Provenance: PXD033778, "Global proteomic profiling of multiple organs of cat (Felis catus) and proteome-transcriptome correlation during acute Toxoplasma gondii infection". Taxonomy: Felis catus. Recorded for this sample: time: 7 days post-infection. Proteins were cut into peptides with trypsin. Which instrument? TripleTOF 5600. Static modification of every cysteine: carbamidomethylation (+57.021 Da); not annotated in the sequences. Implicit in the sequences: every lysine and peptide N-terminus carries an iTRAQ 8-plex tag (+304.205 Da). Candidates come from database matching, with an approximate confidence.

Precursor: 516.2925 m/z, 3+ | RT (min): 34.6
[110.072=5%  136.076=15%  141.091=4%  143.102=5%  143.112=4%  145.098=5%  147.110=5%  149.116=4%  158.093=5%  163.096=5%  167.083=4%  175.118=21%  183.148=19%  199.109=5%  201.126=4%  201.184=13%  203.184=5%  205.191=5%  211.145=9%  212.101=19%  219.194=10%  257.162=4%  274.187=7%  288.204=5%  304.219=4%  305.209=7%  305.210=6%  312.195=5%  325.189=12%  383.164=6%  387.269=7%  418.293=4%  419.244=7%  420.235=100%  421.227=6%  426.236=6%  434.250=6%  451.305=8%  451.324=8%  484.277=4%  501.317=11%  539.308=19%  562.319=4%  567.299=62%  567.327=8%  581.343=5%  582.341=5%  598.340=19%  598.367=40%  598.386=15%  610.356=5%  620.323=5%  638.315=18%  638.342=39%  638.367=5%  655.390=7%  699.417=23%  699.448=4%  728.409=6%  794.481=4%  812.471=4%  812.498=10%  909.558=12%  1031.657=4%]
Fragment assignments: 158.093 is y1-NH3, 175.118 is y1, 183.148 is PL-CO internal, 199.109 is TP internal, 211.145 is PL internal, 212.101 is PN internal, 257.162 is y2-NH3, 274.187 is y2, 305.210 is cleaved tag, 325.189 is PNI internal, 387.269 is y3, 420.235 is b1, 426.236 is LTPN internal, 501.317 is y4, 539.308 is a2, 567.299 is b2, 581.343 is y5-NH3, 598.367 is y5, 610.356 is a3, 620.323 is b3-H2O, 638.342 is b3, 699.417 is y6, 794.481 is y7-H2O, 812.498 is y7, 909.558 is y8
Interpretation: DFAPLTPNIVR 0.90
Modified residues: only the fixed ones
Chemical formula: C64[13C]7H115N18[15N]O19
Monoisotopic mass: 1545.8822 Da
Precursor mass error: -17.1 ppm
Explained intensity: 63%
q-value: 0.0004
Source protein: Protein VAC14 homolog (VAC14, A0ABI7WB28)
Taxon: Felis catus
Measured neutral mass: 1545.856 Da
Order not fixed by the main ion series: none